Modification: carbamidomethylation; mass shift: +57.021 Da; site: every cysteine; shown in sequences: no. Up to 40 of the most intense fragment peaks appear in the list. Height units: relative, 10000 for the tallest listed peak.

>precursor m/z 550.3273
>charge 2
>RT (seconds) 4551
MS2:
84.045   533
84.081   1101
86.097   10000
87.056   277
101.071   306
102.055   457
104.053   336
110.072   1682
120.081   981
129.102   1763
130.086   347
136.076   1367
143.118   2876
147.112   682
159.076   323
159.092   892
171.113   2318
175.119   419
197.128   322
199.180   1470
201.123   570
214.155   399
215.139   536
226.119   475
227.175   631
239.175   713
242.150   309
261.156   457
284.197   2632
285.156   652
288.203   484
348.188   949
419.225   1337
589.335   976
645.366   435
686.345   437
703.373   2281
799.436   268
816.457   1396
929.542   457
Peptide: GLLLNGIASNK (prob. 99%)
Molecular formula: C48H86N14O15
Theoretical neutral mass: 1098.6397 Da
Mass error: +0.3 ppm
Matched intensity: 76%
Source protein: Phosphotransferase (NEMVEDRAFT_v1g229061, A7RZJ9)
Protein positions: 273-283
Residues the ladder does not order: G1-L2, G6-I7
Annotation:
- imm K-NH3, 84.081
- imm L/I, 86.097
- imm N, 87.056
- y1-H2O, 129.102
- y1-NH3, 130.086
- a2, 143.118
- y1, 147.112
- internal AS, 159.076
- b2, 171.113
- internal LL-CO, 199.180
- internal LL, 227.175
- internal GIA, 242.150
- y2, 261.156
- b3, 284.197
- internal LNG, 285.156
- y3, 348.188
- y4, 419.225
- y6, 589.335
- y7-NH3, 686.345
- y7, 703.373
- y8-NH3, 799.436
- y8, 816.457
- y9, 929.542

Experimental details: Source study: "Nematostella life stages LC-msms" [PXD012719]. Organism(s): Nematostella vectensis. The digesting enzyme was trypsin. The instrument in this experiment was Q Exactive; ions were fragmented by HCD.